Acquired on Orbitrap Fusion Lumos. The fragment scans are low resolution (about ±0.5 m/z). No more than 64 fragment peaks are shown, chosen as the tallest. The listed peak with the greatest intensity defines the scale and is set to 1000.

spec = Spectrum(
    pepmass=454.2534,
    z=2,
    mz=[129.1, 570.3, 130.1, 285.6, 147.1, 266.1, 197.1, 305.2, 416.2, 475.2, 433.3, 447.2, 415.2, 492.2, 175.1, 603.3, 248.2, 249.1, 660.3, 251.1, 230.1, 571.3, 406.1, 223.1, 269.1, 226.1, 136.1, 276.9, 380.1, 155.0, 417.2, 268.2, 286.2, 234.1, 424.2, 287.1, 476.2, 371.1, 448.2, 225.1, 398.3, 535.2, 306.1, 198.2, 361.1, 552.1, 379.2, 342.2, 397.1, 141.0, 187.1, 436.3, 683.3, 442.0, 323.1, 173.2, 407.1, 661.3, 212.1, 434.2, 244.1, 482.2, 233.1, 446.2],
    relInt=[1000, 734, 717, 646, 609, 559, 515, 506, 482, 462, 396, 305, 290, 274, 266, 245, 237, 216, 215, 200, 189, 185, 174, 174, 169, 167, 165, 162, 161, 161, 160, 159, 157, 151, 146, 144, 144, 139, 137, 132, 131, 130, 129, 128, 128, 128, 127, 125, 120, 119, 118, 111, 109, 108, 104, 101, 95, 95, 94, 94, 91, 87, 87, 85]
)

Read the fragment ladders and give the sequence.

The 2+ precursor ion, m/z 454.2534, has neutral mass 906.492 Da.

From the C-terminus, the y series, with water plus one proton (19.018) as its origin:
y1 147.1: +128.1 = K/Q
y2 248.2: +101.1 = T
y3 305.2: +57.0 = G
y4 433.3: +128.1 = K/Q
y5 570.3: +137.0 = H
y6 683.3: +113.0 = L/I
What is left from the last y ion to MH+: 224.2 = a gap that could be H + S

b ladder, starting at 1.007 for a proton, read from the N-terminus:
b2 225.1: +224.1 = a gap that could be H + S
b4 475.2: +250.1 = a gap that could be C + F, or C + M(+15.99), or H + L/I, or S + Y
b5 603.3: +128.1 = K/Q
b6 660.3: +57.0 = G
Whole peptide (MH+, less water) minus the last b ion: 229.2 = a gap that could be D + N, or K/Q + T

From these steps alone: [224.1]LH(K/Q)GT(K/Q). I and L are not distinguished.

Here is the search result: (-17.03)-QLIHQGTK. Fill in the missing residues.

224.1: (-17.03)-QL, 224.116 by calculation
Its calculated mass is 906.492 Da, and the precursor gives 906.492.

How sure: almost certain, 99%
Explained peaks:
147.1 y1
248.2 y2
305.2 y3
433.3 y4
570.3 y5
285.6 y5²⁺
683.3 y6
225.1 b2
475.2 b4
603.3 b5
660.3 b6
129.1 y1-H2O
230.1 y2-H2O
415.2 y4-H2O
197.1 a2
434.2 y4+i
476.2 b4+i
571.3 y5+i
661.3 b6+i